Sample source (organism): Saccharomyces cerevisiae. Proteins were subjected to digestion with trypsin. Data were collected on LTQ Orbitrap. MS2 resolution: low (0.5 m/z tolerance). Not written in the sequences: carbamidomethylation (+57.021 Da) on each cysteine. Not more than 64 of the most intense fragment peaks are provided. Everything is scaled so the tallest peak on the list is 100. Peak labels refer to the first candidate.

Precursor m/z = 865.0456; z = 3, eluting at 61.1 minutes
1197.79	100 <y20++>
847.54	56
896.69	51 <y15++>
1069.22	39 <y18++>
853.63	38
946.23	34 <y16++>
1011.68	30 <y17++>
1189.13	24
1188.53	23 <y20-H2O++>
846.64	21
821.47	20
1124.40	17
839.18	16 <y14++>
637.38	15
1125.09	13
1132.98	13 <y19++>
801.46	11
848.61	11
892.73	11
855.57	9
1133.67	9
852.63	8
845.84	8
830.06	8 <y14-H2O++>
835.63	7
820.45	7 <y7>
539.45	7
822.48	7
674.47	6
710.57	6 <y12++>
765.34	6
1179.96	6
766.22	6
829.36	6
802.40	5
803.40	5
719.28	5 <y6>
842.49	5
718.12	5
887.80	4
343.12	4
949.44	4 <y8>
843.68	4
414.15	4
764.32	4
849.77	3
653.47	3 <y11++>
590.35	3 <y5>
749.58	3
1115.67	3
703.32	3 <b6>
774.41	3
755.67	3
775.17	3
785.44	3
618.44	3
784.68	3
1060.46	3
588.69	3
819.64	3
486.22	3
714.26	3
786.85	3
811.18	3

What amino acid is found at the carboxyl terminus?
K, that is, lysine.

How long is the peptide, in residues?
It has 22 residues.

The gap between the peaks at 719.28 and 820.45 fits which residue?
The peaks are 101.17 apart, matching threonine (T) with residue mass 101.05.

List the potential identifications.
AQEQDMVDEQNEVKETEAENEK, confident, 99%

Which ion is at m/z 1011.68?
Identity of m/z 1011.68: y17++ - the last 17 residues (MVDEQNEVKETEAENEK), charge 2+.

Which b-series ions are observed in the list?
b6.

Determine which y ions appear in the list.
y5, y6, y7, y8, y11, y12, y14, y15, y16, y17, y18, y19 and y20.